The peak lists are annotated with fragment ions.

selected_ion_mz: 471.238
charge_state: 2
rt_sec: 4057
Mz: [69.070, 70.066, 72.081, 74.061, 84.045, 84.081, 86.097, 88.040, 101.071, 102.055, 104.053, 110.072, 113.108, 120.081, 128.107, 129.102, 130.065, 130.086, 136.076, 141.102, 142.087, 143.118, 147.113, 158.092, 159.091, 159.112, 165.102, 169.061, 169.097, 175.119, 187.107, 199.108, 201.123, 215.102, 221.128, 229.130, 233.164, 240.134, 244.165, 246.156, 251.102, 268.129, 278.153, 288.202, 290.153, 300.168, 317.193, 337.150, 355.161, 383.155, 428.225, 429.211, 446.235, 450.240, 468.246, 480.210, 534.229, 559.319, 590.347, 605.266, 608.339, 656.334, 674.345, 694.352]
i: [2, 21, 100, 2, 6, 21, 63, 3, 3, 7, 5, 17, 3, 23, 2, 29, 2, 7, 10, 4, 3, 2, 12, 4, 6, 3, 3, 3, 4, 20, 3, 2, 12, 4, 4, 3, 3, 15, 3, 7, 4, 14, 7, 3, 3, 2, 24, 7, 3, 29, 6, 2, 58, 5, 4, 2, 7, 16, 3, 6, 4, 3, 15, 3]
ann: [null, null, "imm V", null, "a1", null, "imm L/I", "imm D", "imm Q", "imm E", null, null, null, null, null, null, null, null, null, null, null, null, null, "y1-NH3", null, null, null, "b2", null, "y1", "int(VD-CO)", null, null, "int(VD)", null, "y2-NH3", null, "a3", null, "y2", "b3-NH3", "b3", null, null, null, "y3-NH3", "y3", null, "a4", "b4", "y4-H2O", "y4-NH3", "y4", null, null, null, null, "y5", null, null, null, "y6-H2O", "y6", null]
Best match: (-17.03)-QGVDIEAAR (prob. 0.99)
Modified residues: cyclisation to pyroglutamate on the N-terminus
Molecular formula: C39H64N12O15
Calculated mass: 940.4614 Da
Matched intensity: 61%
Bonds covered: 7 of 8
Protein: Protein phosphatase 1 regulatory subunit 12A (Ppp1r12a, Q9DBR7)
Position in protein: 162-170
Measured neutral mass: 940.461 Da
Order not shown by the fragments: Q1-G2

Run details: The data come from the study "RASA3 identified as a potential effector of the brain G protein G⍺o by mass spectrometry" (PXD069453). The sample was taken from Mus musculus. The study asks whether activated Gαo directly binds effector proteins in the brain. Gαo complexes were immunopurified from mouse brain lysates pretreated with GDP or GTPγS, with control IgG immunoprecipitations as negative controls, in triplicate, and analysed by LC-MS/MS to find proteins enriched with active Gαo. The sample: material: whole brain lysate immunoprecipitate; treatment: anti-Gαo IP, GDP; dose: 100 µM nucleotide; extract: gel plug in-gel tryptic digest. The enzyme used for digestion was trypsin. Tandem mass spectra were obtained on Q Exactive Plus by means of HCD fragmentation.